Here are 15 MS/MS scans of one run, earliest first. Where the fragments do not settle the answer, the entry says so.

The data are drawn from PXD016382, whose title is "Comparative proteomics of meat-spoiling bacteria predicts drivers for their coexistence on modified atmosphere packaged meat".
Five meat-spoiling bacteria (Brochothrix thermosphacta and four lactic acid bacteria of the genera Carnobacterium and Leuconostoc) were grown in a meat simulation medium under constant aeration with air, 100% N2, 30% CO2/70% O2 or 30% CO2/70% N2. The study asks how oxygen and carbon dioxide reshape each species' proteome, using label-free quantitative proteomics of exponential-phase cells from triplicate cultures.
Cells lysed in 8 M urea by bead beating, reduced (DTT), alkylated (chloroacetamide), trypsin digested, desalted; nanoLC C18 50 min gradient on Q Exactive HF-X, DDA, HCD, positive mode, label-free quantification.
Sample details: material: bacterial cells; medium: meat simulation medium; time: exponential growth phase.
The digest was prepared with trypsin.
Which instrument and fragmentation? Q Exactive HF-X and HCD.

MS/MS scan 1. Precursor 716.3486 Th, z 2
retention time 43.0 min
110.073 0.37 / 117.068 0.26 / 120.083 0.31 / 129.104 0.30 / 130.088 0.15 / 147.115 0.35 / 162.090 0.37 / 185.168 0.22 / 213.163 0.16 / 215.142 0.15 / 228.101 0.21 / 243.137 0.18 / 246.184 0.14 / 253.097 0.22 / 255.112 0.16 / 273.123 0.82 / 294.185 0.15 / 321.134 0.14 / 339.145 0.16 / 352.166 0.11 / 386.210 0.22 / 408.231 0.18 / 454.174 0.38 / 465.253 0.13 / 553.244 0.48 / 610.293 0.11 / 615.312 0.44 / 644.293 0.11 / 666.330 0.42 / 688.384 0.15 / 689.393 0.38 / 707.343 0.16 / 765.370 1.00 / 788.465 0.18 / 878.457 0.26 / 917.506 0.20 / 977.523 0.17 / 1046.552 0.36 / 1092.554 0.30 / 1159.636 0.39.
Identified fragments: 147.115: y1+; 294.185: y2+; 408.231: y3+; 765.370: y6+; 878.457: y7+; 977.523: y8+; 1092.554: y9+; 615.312: y10++; 339.145: b3+; 454.174: b4+; 553.244: b5+; 666.330: b6+; 129.104: y1-H2O+; 130.088: y1-NH3+; 321.134: b3-H2O+; 707.343: precursor-NH3++; 185.168: internal VI-CO; 213.163: internal VI; 253.097: internal HD; 352.166: internal HDV; 465.253: internal HDVI; 110.073: imm. H; 120.083: imm. F
Proposed peptides: {"NSHDVIPMENFK via the M+1 peak": "confident, 99%"}
Bonds covered: 8 of 11; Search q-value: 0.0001; Measured neutral mass: 1430.683 Da (M+1 peak)

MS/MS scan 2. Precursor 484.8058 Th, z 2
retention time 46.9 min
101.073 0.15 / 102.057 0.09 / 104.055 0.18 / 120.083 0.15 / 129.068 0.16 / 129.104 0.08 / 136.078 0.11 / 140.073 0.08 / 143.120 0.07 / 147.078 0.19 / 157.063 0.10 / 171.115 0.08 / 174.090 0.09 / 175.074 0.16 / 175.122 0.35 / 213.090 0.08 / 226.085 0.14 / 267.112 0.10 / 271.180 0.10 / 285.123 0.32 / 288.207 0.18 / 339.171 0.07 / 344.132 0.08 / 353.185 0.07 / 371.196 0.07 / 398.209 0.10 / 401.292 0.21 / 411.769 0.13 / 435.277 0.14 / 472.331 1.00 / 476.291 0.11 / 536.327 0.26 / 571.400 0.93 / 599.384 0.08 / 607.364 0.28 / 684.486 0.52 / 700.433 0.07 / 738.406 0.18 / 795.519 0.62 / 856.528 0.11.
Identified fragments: 175.122: y1+; 288.207: y2+; 401.292: y3+; 472.331: y4+; 571.400: y5+; 684.486: y6+; 157.063: b2+; 285.123: b3+; 398.209: b4+; 271.180: y2-NH3+; 795.519: y7-NH3+; 267.112: b3-H2O+; 129.068: a2+; 476.291: precursor-NH3++; 143.120: internal VA-CO; 171.115: internal VA; 101.073: imm. Q
Proposed peptides: {"SS(-h2o)QLVAIIR": "possible, 45%", "S(-h2o)SQLVAIIR": "possible, 45%"}
The peaks do not settle the modification site.
Source protein: DUF1797 domain-containing protein (CKN69_07990, A0A2R7ZZF7); Measured neutral mass: 967.597 Da

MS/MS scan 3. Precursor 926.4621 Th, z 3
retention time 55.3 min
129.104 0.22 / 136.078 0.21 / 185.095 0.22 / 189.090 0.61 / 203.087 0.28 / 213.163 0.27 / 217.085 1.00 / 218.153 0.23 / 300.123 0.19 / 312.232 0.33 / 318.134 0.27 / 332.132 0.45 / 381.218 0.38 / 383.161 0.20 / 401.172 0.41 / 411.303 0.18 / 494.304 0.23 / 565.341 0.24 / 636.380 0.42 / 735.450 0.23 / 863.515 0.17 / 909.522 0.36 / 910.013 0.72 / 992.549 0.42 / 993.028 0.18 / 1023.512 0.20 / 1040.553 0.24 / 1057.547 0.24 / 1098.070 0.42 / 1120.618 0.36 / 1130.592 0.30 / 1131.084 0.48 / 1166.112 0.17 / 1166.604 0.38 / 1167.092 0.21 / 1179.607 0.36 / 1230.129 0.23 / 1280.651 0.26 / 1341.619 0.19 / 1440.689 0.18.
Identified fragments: 218.153: y2+; 381.218: y3+; 494.304: y4+; 565.341: y5+; 636.380: y6+; 735.450: y7+; 863.515: y8+; 992.549: y9+; 1120.618: y10+; 1040.553: y18++; 1098.070: y19++; 1179.607: y20++; 1230.129: y21++; 1280.651: y22++; 217.085: b2+; 318.134: b3+; 129.104: y1-H2O+; 300.123: b3-H2O+; 401.172: b4-H2O+; 189.090: a2+; 136.078: imm. Y
Proposed peptides: {"SETTYDNFLEDKNVQEQVAALYAK via the M+1 peak": "confident, 99%"}
Bonds covered: 14 of 23; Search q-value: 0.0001; Source protein: ABC-F family ATPase (CKN69_04110, A0A2R7ZUQ6); Measured neutral mass: 2776.364 Da (M+1 peak)

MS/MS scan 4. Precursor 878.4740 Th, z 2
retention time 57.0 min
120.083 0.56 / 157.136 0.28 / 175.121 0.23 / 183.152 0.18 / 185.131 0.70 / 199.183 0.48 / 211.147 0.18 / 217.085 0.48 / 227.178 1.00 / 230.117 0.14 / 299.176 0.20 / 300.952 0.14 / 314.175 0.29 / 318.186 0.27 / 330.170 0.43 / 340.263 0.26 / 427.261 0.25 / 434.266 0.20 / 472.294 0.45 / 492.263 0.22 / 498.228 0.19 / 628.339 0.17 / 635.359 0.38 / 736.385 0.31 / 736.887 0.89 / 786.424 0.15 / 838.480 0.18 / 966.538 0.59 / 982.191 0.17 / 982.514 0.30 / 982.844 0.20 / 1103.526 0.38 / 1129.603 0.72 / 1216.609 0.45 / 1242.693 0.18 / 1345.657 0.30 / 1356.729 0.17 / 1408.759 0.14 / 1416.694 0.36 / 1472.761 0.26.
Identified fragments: 175.121: y1+; 472.294: y4+; 635.359: y5+; 1103.526: y11+; 1216.609: y12+; 1345.657: y13+; 1416.694: y14+; 227.178: b2+; 340.263: b3+; 199.183: a2+; 314.175: internal IAE; 427.261: internal LIAE
Proposed peptides: {"ILIAELD(-h2o)GAGADYPLSR": "possible, 45%", "ILIAELDGAGAD(-h2o)YPLSR": "possible, 45%"}
The peaks do not settle the modification site.
Measured neutral mass: 1754.933 Da

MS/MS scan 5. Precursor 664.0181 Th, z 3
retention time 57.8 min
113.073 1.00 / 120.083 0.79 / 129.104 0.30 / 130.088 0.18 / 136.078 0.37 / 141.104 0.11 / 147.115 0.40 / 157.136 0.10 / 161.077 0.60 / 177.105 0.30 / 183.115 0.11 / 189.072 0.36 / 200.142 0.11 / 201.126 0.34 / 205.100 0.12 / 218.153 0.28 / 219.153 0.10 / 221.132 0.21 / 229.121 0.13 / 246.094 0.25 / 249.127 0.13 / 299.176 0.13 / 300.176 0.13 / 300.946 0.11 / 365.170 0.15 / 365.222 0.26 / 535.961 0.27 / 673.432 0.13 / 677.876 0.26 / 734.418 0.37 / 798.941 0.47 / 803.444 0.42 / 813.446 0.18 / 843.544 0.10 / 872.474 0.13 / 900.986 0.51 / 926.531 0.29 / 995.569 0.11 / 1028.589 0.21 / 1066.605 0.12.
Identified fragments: 147.115: y1+; 218.153: y2+; 365.222: y3+; 183.115: y3++; 677.876: y12++; 734.418: y13++; 798.941: y14++; 872.474: y15++; 900.986: y16++; 189.072: b2+; 246.094: b3+; 129.104: y1-H2O+; 130.088: y1-NH3+; 200.142: y2-H2O+; 201.126: y2-NH3+; 161.077: a2+; 177.105: internal GF-CO; 205.100: internal GF; 120.083: imm. F; 136.078: imm. Y
Proposed peptides: {"GMGFEIARPNGAFYIFAK via the M+1 peak": "probable, 90%"}
Bonds covered: 8 of 17; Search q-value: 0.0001; Source protein: Aminotransferase (CKN69_07995, A0A7Z8G448); Measured neutral mass: 1989.032 Da (M+1 peak)

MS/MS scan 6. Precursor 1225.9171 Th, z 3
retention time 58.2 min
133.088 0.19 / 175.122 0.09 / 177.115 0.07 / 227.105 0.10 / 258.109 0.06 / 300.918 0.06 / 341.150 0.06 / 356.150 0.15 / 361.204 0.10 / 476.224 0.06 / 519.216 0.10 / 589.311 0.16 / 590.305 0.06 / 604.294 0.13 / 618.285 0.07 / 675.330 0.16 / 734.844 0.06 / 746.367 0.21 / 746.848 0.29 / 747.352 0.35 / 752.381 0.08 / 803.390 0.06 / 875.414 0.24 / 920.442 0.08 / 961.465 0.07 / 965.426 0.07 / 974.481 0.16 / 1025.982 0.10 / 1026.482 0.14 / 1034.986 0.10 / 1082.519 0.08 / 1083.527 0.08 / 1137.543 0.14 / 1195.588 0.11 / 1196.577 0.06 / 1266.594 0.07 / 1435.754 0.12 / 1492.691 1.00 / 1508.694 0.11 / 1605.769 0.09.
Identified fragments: 175.122: y1+; 361.204: y2+; 604.294: y4+; 675.330: y5+; 746.367: y6+; 875.414: y7+; 974.481: y8+; 1137.543: y9+; 1266.594: y10+; 1492.691: y12+; 746.848: y12++; 1605.769: y13+; 803.390: y13++; 476.224: b4+; 589.311: b5+; 752.381: b6+; 1195.588: b10+; 734.844: b13++; 1034.986: b18++; 618.285: b11-NH3++; 961.465: b17-H2O++; 1025.982: b18-H2O++; 1026.482: b18-NH3++; 1082.519: b19-H2O++; 227.105: internal PE; 356.150: internal PEE; 519.216: internal PEEY; 747.352: y12++ iso1
Proposed peptides: {"M(ox)KAEIYTNDLGTDIQETEIPEEYVEAANEWR via the M+2 peak": "confident, 98%"}
Bonds covered: 16 of 30; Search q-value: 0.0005; Source protein: Elongation factor G (fusA, A0A2R7ZU98); Measured neutral mass: 3674.729 Da (M+2 peak)

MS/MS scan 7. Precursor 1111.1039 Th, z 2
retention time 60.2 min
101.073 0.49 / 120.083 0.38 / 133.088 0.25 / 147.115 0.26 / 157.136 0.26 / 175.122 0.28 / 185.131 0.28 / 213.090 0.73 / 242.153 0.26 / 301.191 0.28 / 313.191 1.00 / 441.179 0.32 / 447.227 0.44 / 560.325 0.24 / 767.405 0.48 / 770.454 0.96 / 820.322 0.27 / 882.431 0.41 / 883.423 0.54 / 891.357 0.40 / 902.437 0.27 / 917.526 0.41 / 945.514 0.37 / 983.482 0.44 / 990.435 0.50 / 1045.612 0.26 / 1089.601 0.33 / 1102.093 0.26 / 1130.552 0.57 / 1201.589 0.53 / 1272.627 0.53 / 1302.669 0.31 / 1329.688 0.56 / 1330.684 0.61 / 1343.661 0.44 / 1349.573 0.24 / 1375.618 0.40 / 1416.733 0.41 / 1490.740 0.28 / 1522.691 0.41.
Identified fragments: 147.115: y1+; 945.514: y9+; 1302.669: y12+
Proposed peptides: {"YLQTWLIEEVGNGQEVTLK via the M+1 peak": "possible, 45%"}
Measured neutral mass: 2220.193 Da (M+1 peak)

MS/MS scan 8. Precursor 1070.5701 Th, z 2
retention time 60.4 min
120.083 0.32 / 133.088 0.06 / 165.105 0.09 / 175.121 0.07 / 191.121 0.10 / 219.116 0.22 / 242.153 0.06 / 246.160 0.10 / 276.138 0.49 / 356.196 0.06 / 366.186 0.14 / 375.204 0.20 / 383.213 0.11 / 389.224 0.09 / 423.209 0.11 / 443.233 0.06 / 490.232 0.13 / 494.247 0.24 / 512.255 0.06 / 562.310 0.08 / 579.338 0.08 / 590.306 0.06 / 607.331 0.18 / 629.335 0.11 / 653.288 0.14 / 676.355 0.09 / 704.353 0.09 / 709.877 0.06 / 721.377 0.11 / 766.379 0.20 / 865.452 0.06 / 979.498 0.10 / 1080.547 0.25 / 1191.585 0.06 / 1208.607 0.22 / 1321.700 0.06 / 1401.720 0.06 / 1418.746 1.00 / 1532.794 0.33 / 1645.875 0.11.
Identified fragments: 175.121: y1+; 246.160: y2+; 375.204: y3+; 490.232: y4+; 766.379: y6+; 865.452: y7+; 979.498: y8+; 1080.547: y9+; 1208.607: y10+; 1321.700: y11+; 1418.746: y12+; 709.877: y12++; 1532.794: y13+; 1645.875: y14+; 219.116: b2+; 366.186: b3+; 494.247: b4+; 607.331: b5+; 721.377: b6+; 1191.585: y10-NH3+; 1401.720: y12-NH3+; 590.306: b5-NH3+; 704.353: b6-NH3+; 191.121: a2+; 579.338: a5+; 242.153: internal QL; 276.138: internal FQ; 356.196: internal QLN; 389.224: internal FQL; 423.209: internal FFQ; 443.233: internal QTNV; 120.083: imm. F
Proposed peptides: {"AFFQLNPIQTNVLYDEAR via the M+1 peak": "confident, 99%"}
Bonds covered: 15 of 17; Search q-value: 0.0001; Measured neutral mass: 2139.126 Da (M+1 peak)

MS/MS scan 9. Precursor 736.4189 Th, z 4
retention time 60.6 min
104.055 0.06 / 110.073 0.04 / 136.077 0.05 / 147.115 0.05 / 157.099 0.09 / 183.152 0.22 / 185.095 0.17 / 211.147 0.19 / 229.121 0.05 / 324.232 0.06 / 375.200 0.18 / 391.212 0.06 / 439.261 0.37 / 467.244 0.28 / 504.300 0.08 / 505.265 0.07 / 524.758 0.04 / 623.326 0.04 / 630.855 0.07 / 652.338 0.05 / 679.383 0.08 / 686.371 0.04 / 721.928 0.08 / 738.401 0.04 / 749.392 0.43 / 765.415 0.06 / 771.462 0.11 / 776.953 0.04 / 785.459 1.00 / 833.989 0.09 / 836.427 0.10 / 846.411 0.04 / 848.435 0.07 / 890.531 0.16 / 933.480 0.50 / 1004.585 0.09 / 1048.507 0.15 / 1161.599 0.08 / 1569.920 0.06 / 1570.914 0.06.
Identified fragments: 147.115: y1+; 505.265: y4+; 652.338: y5+; 749.392: y6+; 375.200: y6++; 836.427: y7+; 933.480: y8+; 467.244: y8++; 1048.507: y9+; 524.758: y9++; 1161.599: y10+; 686.371: y12++; 391.212: b4+; 504.300: b5+; 765.415: b7+; 630.855: b11++; 679.383: b12++; 1569.920: b14+; 785.459: b14++; 833.989: b15++; 890.531: b16++; 1004.585: b18++; 776.953: b14-NH3++; 157.099: internal PS-CO; 183.152: internal PL-CO; 185.095: internal PS; 211.147: internal PL; 229.121: internal LD; 324.232: internal PIL; 439.261: internal EPLV; 110.073: imm. H; 1570.914: b14+ iso1
Proposed peptides: {"GPVHLNFPLREPLVPILDPSPFTQEK via the M+2 peak": "confident, 99%"}
Bonds covered: 15 of 25; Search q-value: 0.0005; Source protein: 2-succinyl-5-enolpyruvyl-6-hydroxy-3-cyclohexene-1-carboxylate synthase (menD, A0A7Z8CZF7); Measured neutral mass: 2941.646 Da (M+2 peak)

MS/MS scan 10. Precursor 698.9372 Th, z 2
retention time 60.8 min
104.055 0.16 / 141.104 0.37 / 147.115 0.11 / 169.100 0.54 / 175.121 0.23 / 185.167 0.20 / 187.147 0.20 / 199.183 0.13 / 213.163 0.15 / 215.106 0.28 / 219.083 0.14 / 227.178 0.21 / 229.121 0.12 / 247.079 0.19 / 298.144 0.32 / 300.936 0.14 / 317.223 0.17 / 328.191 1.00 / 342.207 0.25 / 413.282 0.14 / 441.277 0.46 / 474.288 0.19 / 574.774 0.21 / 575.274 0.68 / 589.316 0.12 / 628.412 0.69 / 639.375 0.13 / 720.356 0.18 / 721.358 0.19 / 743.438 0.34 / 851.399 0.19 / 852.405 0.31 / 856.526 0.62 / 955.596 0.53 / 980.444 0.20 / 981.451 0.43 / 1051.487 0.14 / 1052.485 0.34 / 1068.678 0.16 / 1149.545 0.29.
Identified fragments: 147.115: y1+; 317.223: y3+; 628.412: y6+; 743.438: y7+; 856.526: y8+; 955.596: y9+; 1068.678: y10+; 215.106: b2+; 328.191: b3+; 441.277: b4+; 413.282: y4-NH3+; 342.207: internal DLL
Proposed peptides: {"VDLLVLDPTIVAK via the M+1 peak": "confident, 99%"}
Bonds covered: 8 of 12; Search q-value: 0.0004; Measured neutral mass: 1395.860 Da (M+1 peak)

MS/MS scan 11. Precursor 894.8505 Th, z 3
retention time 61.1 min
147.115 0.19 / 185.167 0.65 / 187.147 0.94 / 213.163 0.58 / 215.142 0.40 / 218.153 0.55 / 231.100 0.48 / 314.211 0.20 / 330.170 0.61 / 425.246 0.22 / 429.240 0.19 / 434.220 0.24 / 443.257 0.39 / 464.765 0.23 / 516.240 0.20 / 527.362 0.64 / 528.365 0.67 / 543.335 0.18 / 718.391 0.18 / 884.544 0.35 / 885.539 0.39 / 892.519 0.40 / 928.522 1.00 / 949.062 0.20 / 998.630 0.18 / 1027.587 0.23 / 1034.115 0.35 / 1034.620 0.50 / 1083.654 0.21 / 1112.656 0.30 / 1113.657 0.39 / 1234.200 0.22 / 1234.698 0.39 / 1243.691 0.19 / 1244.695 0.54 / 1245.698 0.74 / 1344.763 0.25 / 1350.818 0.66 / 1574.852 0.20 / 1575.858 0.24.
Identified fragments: 928.522: y8+; 464.765: y8++; 1027.587: y9+; 1350.818: y12+; 892.519: y16++; 949.062: y17++; 1034.115: y19++; 1083.654: y20++; 1234.200: y23++; 215.142: b2+; 330.170: b3+; 516.240: b5+; 1245.698: b24-NH3++; 187.147: a2+; 185.167: internal IV-CO; 213.163: internal IV; 314.211: internal LSI; 429.240: internal LSID; 434.220: internal PQHA; 1034.620: y19++ iso1; 1234.698: y23++ iso1
Proposed peptides: {"TLDGEVGILPQHAPIIVPLSIDEVR via the M+1 peak": "probable, 90%"}
Bonds covered: 9 of 24; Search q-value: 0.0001; Source protein: ATP synthase epsilon chain (atpC, A0AAW8R7V2); Measured neutral mass: 2681.530 Da (M+1 peak)

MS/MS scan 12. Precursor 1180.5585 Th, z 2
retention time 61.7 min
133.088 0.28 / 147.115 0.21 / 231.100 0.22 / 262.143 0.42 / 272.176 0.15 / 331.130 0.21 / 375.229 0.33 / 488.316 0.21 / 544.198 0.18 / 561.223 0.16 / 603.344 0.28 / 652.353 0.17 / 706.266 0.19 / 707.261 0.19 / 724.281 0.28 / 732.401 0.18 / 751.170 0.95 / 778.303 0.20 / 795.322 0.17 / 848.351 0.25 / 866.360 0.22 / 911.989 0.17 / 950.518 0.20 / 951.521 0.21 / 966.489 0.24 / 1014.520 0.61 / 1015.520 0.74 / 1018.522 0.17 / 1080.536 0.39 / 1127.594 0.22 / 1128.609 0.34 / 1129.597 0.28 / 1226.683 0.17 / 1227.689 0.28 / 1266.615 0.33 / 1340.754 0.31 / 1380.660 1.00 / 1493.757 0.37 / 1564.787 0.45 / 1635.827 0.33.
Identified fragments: 147.115: y1+; 262.143: y2+; 375.229: y3+; 488.316: y4+; 603.344: y5+; 966.489: y8+; 1080.536: y9+; 1266.615: y10+; 1380.660: y11+; 1493.757: y12+; 1564.787: y13+; 1635.827: y14+; 231.100: b2+; 561.223: b5+; 724.281: b6+; 795.322: b7+; 866.360: b8+; 544.198: b5-NH3+; 707.261: b6-NH3+; 778.303: b7-NH3+; 848.351: b8-H2O+; 331.130: internal SEN
Proposed peptides: {"TESENYAAINWNSFEDIIDK via the M+1 peak": "confident, 99%"}
Bonds covered: 14 of 19; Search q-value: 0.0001; Source protein: Ribonucleoside-diphosphate reductase subunit beta (nrdF, A0A2R7ZUB4); Measured neutral mass: 2359.102 Da (M+1 peak)

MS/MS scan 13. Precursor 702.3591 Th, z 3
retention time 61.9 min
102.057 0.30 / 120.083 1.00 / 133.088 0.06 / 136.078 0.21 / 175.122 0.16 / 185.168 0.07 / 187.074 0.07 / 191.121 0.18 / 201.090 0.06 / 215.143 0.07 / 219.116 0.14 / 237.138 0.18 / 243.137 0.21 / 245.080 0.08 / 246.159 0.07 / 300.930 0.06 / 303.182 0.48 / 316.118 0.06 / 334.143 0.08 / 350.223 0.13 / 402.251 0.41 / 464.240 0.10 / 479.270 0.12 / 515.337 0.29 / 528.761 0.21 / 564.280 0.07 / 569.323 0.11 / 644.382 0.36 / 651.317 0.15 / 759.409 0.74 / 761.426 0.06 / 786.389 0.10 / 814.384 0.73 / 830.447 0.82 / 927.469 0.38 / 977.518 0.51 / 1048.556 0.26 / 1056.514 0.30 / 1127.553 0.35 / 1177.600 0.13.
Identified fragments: 175.122: y1+; 246.159: y2+; 303.182: y3+; 402.251: y4+; 515.337: y5+; 644.382: y6+; 759.409: y7+; 830.447: y8+; 977.518: y9+; 1048.556: y10+; 1177.600: y11+; 237.138: b2+; 350.223: b3+; 479.270: b4+; 651.317: b6+; 814.384: b7+; 927.469: b8+; 464.240: b8++; 1056.514: b9+; 528.761: b9++; 1127.553: b10+; 564.280: b10++; 786.389: a7+; 187.074: internal AD; 191.121: internal AF-CO; 201.090: internal EA; 215.143: internal IE-CO; 219.116: internal AF; 243.137: internal IE; 245.080: internal EN(deam); 316.118: internal ADE; 334.143: internal FAD; 102.057: imm. E; 120.083: imm. F; 136.078: imm. Y
Proposed peptides: {"VHIEN(deam)GYIEAFADELVGAR via the M+1 peak": "probable, 90%"}
Bonds covered: 16 of 18; Source protein: UDP-N-acetylglucosamine 1-carboxyvinyltransferase (murA, A0AAW8R974); Measured neutral mass: 2104.055 Da (M+1 peak)

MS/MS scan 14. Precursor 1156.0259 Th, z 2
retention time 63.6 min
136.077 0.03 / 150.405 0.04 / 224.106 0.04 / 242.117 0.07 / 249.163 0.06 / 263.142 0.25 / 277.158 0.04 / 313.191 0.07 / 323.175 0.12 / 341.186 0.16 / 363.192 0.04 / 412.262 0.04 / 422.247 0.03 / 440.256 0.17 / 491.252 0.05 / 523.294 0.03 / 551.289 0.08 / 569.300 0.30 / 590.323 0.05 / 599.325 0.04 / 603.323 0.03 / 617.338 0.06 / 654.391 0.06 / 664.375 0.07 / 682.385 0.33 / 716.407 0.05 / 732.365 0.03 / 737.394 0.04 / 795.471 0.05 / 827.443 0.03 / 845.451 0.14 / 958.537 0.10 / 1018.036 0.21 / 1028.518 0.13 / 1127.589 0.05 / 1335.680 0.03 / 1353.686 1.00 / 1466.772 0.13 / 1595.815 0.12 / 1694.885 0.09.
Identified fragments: 263.142: y2+; 491.252: y4+
Proposed peptides: {"NDDPFATSGQQIDISDDDLPF via the M+1 peak": "possible, 60%"}
Measured neutral mass: 2310.037 Da (M+1 peak)

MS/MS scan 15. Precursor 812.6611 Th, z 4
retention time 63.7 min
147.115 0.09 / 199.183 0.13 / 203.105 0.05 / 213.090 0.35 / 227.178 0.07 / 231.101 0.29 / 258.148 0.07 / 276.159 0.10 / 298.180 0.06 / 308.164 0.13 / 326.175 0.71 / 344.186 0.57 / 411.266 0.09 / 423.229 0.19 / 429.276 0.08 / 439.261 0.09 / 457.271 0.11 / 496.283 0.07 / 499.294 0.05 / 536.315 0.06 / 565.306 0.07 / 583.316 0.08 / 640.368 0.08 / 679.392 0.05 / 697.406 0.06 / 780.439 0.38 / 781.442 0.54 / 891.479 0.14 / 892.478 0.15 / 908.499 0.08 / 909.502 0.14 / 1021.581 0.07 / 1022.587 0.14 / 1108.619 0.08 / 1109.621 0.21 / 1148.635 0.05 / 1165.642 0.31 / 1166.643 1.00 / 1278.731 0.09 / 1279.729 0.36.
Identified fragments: none
Proposed peptides: no confident match
Measured neutral mass: 3246.615 Da